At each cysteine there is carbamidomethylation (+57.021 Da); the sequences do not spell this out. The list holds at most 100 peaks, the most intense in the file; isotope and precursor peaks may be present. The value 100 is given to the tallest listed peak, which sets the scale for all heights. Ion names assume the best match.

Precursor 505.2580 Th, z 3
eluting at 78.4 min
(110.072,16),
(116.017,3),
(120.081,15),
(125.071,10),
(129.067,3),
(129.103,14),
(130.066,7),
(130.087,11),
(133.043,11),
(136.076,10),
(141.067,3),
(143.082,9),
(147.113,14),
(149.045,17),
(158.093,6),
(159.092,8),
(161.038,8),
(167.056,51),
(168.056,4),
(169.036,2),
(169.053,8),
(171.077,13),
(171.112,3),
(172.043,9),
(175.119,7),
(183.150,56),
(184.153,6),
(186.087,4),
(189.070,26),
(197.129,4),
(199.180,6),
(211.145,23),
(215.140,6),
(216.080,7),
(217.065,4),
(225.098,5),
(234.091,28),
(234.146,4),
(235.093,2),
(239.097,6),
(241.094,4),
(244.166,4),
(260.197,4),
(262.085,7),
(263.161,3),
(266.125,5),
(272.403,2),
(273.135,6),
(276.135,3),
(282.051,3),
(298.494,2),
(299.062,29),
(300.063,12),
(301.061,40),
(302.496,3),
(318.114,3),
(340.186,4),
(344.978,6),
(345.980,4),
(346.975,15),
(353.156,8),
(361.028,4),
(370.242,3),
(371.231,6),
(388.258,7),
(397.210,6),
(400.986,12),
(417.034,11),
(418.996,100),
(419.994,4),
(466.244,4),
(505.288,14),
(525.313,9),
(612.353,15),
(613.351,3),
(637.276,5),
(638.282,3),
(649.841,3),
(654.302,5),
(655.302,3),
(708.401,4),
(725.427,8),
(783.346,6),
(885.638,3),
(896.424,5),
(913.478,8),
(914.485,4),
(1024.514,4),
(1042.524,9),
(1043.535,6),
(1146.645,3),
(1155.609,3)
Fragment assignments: 147.113 y1 +K | 260.197 y2 +L | 388.258 y3 +Q | 525.313 y4 +H | 263.161 y4++ | 612.353 y5 +S | 725.427 y6 +L | 913.478 y8 +GM | 1042.524 y9 +E | 1155.609 y10 +I | 262.085 b2 +CT | 129.103 y1-H2O | 130.087 y1-NH3 | 370.242 y3-H2O | 371.231 y3-NH3 | 708.401 y6-NH3 | 1024.514 y9-H2O | 133.043 a1 | 234.091 a2 | 110.072 Imm-H | 235.093 a2 isotope | 613.351 y5 isotope | 914.485 y8 isotope | 1043.535 y9 isotope
Peptide: CTPIEGMLSHQLK
Est. probability: 99%
Competing matches: n/a
Modified residues: only the fixed ones
Elemental formula: C64H108N18O20S2
Theoretical neutral mass: 1512.7429 Da
Precursor mass error: +6.1 ppm
Share of listed intensity explained: 22%
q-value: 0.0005
Protein match: Proliferation-associated protein 2G4 (PA2G4, Q9UQ80)
Position in protein: 179-191
Cleavage: one end was not made by the enzyme
Stretches of unproven order: C1-T2, G6-M7

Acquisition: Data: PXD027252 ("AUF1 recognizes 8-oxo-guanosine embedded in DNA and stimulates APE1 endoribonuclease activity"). Biological source: Homo sapiens. The study sought proteins that specifically recognise 8-oxo-guanosine ribonucleotides embedded in DNA, using biotinylated double-stranded oligonucleotide baits in pull-down assays followed by LC-MS/MS. Baits carried an unmodified ribo-G, an 8-oxo-riboG, or a ribose abasic-site analogue (rF) opposite dC, each under two IP conditions (300 and 400). Sample conditions: treatment: bait: dsDNA with 8-oxo-riboG. The protease used was trypsin. Spectra from Q Exactive, fragmentation method HCD.